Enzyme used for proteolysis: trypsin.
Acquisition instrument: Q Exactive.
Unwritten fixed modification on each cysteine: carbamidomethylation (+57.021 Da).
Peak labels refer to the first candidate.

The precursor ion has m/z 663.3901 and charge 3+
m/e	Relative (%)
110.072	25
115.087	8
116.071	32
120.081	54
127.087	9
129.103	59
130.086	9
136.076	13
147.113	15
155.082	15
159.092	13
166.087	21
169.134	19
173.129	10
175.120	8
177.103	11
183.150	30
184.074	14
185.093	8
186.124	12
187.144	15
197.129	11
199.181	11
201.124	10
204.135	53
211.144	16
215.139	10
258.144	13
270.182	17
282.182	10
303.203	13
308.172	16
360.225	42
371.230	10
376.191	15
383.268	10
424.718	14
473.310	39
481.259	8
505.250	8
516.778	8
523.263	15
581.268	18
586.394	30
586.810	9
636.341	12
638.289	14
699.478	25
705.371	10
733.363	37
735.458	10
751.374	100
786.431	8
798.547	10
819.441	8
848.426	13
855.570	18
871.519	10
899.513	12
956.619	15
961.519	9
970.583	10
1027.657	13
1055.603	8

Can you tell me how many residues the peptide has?
It contains 21 residues.

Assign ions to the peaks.
y1 = 147.11, y2 = 204.14, y3 = 303.20, y4 = 360.23, y5 = 473.31, y6 = 586.39, y7 = 699.48, y8 = 798.55, y9 = 855.57, y10 = 956.62, y11 = 1027.66, b3 = 308.17, b6 = 523.26, b8 = 751.37, b8(2+) = 376.19, b9 = 848.43, b9(2+) = 424.72, b10 = 961.52, b10(2+) = 481.26, b11(2+) = 516.78, y1-H2O = 129.10, y1-NH3 = 130.09, y2-H2O = 186.12, b6-H2O = 505.25, b8-H2O = 733.36, b13-H2O(2+) = 586.81, int. PL-CO = 183.15, int. TL-CO = 187.14, int. TL-H2O = 197.13, int. PL = 211.14, int. TL = 215.14, int. TGV = 258.14, int. GVL = 270.18, int. PLA = 282.18, int. TGVL = 371.23, int. GVLI = 383.27, immonium H = 110.07

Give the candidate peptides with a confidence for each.
1) IGHGGTLDPLATGVLILGVGK (0.99)

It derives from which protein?
tRNA pseudouridine(55) synthase (NCU04153, Q1K7K6), residues 79 to 99.